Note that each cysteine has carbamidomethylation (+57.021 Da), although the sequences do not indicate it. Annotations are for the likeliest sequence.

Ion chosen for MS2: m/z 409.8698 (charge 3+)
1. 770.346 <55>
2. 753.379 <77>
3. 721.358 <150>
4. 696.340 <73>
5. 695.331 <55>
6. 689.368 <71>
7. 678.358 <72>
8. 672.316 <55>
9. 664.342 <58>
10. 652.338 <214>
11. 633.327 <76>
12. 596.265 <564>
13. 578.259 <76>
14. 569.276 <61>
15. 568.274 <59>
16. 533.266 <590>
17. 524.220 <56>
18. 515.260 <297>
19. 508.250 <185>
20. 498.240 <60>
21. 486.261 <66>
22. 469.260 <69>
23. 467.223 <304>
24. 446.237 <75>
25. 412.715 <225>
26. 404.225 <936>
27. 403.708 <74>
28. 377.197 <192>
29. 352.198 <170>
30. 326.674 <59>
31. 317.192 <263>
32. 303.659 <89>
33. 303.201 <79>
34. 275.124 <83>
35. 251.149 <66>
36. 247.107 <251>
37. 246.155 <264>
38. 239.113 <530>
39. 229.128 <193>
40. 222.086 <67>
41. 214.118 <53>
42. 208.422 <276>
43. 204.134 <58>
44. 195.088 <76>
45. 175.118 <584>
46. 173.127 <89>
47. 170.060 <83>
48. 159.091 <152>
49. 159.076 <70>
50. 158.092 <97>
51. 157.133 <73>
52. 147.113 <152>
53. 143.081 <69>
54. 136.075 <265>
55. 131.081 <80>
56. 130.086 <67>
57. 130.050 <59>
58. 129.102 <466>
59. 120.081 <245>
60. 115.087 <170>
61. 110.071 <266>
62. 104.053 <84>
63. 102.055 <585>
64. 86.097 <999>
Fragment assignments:
175.12  y1 +R
246.16  y2 +A
317.19  y3 +A
404.23  y4 +S
533.27  y5 +E
239.11  b2 +TH
352.20  b3 +L
467.22  b4 +D
596.27  b5 +E
695.33  b6 +V
158.09  y1-NH3
229.13  y2-NH3
515.26  y5-H2O
578.26  b5-H2O
568.27  a5
115.09  internal AA-CO
131.08  internal SA-CO
143.08  internal AA
159.08  internal SA
251.15  internal HL
86.10  imm. L/I
102.06  imm. E
110.07  imm. H
Sequence: THLDEVESAAR (99%)
PTMs: none
Elemental formula: C50H82N16O20
Cleavages seen: 9 of 10
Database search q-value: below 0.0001
Protein: Universal stress protein UspA (BW685_09010, A0A1R1JEY4)
Protein positions: 68-78
Order not shown by the fragments: T1-H2

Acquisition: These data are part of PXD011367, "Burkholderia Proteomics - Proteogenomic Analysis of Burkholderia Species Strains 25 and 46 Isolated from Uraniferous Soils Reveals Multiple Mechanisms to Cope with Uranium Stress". Source organism: Burkholderia sp. H5.7(2011). Sample conditions: strain: SRS-46; genome: SAMN08567954; material: cells; treatment: untreated (no uranium); dose: 0 µM uranium; time: 1 day; medium: 4 M medium with 0.04% yeast extract. Proteolysis: trypsin. Which instrument? Q Exactive.